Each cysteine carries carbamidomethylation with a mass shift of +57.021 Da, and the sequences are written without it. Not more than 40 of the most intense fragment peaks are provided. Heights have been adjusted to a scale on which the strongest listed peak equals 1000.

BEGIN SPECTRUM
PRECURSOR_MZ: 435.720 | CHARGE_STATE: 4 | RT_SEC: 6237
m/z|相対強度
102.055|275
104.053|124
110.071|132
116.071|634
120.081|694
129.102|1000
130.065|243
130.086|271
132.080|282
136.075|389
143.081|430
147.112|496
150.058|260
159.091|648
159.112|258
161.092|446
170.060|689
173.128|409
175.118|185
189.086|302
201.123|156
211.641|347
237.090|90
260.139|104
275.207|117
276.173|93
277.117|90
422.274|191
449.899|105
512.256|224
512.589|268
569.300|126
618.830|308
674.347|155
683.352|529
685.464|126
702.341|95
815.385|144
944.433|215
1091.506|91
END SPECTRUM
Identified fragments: 147.112 -> y1, 275.207 -> y2, 422.274 -> y3, 211.641 -> y3++, 569.300 -> y9++, 618.830 -> y10++, 683.352 -> y11++, 189.086 -> b2, 129.102 -> y1-H2O, 130.086 -> y1-NH3, 674.347 -> y11-H2O++, 161.092 -> a2, 102.055 -> imm E, 120.081 -> imm F, 159.091 -> imm W
Best hit: STWEVIRDSEDFKK 99%
Elemental formula: C77H118N20O26
Calculated monoisotopic mass: 1738.8526 Da
Share of listed intensity explained: 50%
From protein: Calcium-activated chloride channel regulator 1 (CLCA1, A8K7I4)
Residues: 271-284
Organism: Homo sapiens
Observed mass: 1738.851 Da
Order taken from the database: S1-T2, I6-D11

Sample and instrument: The biological material was derived from Homo sapiens. Sample conditions: material: colorectal tissue, microdissected cells (FFPE); clinical group: adenoma. Digest: trypsin. Fragmentation | HCD.